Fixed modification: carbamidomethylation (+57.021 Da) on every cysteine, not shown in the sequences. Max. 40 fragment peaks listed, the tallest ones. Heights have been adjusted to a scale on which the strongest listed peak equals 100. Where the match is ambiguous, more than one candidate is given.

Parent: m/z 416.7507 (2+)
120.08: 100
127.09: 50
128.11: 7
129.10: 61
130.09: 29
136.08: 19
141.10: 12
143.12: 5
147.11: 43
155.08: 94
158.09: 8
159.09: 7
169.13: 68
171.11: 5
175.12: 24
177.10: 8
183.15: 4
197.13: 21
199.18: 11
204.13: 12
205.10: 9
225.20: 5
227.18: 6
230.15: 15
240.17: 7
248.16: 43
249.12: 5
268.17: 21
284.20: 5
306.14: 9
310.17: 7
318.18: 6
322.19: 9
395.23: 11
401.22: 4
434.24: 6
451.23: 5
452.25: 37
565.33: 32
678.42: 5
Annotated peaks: y1 +K (147.11) | y2 +T (248.16) | y3 +F (395.23) | y4 +G (452.25) | y5 +I (565.33) | y6 +L (678.42) | b2 +[Delta:H(2)C(2)]-AG (155.08) | b3 +L (268.17) | y1-H2O (129.10) | y1-NH3 (130.09) | y2-H2O (230.15) | y4-H2O (434.24) | a2 (127.09) | a3 (240.17) | internal GL-CO (143.12) | internal GL (171.11) | internal GF-CO (177.10) | internal LI-CO (199.18) | internal GF (205.10) | internal LI (227.18) | internal FT (249.12) | internal GLI (284.20) | internal GFT (306.14) | internal IGF (318.18) | imm F (120.08)
Proposed peptides:
1. [Delta:H(2)C(2)]-AGLIGFTK (prob. 0.90)
PTMs: an acetaldehyde adduct on the N-terminus
Precursor mass error: +1.7 ppm
Matched intensity: 75%
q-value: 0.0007
Protein's organism: Treponema denticola
Neutral mass: 831.487 Da
Order taken from the database: A1-G2

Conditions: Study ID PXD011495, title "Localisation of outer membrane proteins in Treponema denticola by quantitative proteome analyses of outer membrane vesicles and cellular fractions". Source organism: Treponema denticola ATCC 35405. Recorded for this sample: strain: ATCC 35405. The proteins underwent trypsin digestion. MS/MS acquired on Q Exactive.